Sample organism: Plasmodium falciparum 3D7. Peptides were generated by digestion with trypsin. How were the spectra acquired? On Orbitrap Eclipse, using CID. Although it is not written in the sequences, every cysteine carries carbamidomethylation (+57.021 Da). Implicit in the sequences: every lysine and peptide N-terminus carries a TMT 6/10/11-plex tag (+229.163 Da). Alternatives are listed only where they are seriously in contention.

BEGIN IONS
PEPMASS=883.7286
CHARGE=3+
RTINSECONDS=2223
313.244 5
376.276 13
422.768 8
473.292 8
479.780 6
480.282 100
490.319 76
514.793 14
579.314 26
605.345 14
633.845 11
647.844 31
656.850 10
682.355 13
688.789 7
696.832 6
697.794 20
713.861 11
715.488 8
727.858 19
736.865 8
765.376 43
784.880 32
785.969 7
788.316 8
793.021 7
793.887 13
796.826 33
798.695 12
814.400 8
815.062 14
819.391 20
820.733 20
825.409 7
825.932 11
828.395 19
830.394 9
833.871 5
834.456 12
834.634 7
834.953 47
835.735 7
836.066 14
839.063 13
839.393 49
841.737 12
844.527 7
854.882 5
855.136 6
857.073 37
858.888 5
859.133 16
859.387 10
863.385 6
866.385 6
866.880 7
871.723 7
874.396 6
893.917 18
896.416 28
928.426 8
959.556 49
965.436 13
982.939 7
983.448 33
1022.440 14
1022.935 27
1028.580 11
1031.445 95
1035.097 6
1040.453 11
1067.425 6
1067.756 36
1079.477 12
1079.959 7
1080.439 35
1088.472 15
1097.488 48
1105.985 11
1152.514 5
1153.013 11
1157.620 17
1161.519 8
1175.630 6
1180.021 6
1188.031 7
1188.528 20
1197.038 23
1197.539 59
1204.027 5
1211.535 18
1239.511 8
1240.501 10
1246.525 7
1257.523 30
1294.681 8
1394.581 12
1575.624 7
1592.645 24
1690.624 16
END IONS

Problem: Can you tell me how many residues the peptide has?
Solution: 15 residues.

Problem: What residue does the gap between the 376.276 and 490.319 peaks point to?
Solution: The step is 114.043; asparagine (N) has residue mass 114.043 and matches it.

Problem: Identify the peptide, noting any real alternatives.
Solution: {"QKEDS[+79.9663]EHCNSMCDNK": 0.99}

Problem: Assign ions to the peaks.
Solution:
mz,ion
376.276,y1
422.768,b3(2+)
473.292,y2-NH3
480.282,b4(2+)
490.319,y2
514.793,b5-H3PO4(2+)
579.314,b6-H3PO4(2+)
605.345,y3
647.844,b7-H3PO4(2+)
688.789,y9-H2O(2+)
696.832,b7(2+)
697.794,y9(2+)
715.488,b2
727.858,b8-H3PO4(2+)
765.376,y4
784.880,b9-H3PO4(2+)
796.826,y11-H3PO4(2+)
828.395,b10-H3PO4(2+)
833.871,b9(2+)
844.527,b3
893.917,b11-H3PO4(2+)
896.416,y5
959.556,b4
965.436,y6-H2O
983.448,y6
1028.580,b5-H3PO4
1031.445,b13-H3PO4(2+)
1079.477,y7-H2O
1080.439,b13(2+)
1088.472,b14-H3PO4(2+)
1097.488,y7
1157.620,b6-H3PO4
1239.511,y8-H2O
1240.501,y8-NH3
1257.523,y8
1294.681,b7-H3PO4
1394.581,y9
1592.645,y11-H3PO4
1690.624,y11

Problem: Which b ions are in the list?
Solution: b2, b3, b4, b7, b9 and b13.

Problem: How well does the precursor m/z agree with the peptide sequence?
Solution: Expected m/z 883.7286; deviation 0.0 ppm.

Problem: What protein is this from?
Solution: Protein phosphatase PPM12, putative (PF3D7_0704800, Q8IC22), residues 1054 to 1068.

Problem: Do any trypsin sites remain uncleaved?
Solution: 1, after K2.